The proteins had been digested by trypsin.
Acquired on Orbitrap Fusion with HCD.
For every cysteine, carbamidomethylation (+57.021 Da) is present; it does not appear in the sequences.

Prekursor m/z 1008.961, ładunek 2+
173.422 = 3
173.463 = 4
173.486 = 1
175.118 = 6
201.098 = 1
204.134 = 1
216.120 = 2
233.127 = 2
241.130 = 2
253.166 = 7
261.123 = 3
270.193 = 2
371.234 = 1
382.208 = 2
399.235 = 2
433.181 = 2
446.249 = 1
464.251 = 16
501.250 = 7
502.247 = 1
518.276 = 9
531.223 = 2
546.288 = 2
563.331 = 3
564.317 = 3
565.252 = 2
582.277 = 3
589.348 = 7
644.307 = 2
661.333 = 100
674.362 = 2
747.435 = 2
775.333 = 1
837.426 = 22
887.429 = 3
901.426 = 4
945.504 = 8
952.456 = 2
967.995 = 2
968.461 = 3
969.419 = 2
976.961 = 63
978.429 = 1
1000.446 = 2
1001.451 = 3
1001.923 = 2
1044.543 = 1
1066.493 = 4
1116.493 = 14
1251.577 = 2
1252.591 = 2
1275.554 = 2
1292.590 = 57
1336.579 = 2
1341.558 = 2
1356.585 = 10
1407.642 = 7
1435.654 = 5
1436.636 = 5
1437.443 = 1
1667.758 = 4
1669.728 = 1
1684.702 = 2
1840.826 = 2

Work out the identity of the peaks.
175.118 → y1 +R
582.277 → y4 +PYM[Oxidation]
901.426 → y7 +YGV
1356.585 → y11
270.193 → b2 +LR
399.235 → b3 +E
661.333 → b5 +FD
887.429 → b7 +PE
1116.493 → b9 +ND
1336.579 → b11 +YG
1435.654 → b12 +V
518.276 → y4-CH4SO
565.252 → y4-NH3
674.362 → y6-CH4SO
837.426 → y7-CH4SO
952.456 → y8-CH4SO
1066.493 → y9-CH4SO
1292.590 → y11-CH4SO
253.166 → b2-NH3
382.208 → b3-NH3
644.307 → b5-NH3
371.234 → a3
976.961 → parent-CH4SO^2
1000.446 → parent-NH3^2

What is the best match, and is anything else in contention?
LREFDPENDYGVPYM[Oxidation]R - 99%

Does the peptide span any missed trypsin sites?
The count is 1, after R2.

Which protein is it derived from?
ABC transporter, solute-binding protein (potD, D5RAM6), residues 114 to 129.

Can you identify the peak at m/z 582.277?
It is y4 at m/z 582.277: the last 4 residues (PYMR), charge 1+.